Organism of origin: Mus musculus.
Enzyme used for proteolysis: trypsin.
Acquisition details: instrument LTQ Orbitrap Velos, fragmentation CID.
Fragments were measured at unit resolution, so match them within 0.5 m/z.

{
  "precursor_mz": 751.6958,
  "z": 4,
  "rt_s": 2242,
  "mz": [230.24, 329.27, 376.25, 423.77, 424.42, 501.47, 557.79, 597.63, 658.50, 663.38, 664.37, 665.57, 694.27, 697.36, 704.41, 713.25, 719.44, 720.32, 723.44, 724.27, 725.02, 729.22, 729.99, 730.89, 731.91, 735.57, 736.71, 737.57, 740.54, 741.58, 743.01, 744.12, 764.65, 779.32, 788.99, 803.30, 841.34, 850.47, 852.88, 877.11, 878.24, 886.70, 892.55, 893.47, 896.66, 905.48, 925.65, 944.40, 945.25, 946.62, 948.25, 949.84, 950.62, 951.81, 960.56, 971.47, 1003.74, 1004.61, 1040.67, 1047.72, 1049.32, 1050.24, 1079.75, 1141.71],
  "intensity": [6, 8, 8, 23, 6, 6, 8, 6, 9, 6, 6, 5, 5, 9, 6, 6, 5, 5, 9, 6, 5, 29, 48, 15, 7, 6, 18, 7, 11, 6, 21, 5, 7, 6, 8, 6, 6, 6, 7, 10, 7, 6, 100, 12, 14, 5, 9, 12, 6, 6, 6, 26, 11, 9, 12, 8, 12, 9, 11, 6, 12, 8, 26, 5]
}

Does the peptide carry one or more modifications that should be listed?
Yes. On the peptide: a TMT 6/10/11-plex tag on the N-terminus, a TMT 6/10/11-plex tag on K16, a TMT 6/10/11-plex tag on K20 and a TMT 6/10/11-plex tag on K21.

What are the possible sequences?
(+229.16)-VPSAESGGGLQSSAVK(+229.16)EDLK(+229.16)K(+229.16) (99%)

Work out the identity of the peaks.
329.27 → b1+
376.25 → y1+
423.77 → y3++
729.22 → b14++
877.11 → b20+++
892.55 → y20+++
896.66 → y10++
960.56 → y11++
971.47 → b9+
1079.75 → b18++

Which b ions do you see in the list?
b1, b9, b14, b18 and b20.

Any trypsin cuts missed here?
The chain stayed uncut after K16 and K20, which makes 2.

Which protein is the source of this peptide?
MICOS complex subunit Mic25 (Chchd6, Q91VN4), residues 107 to 127.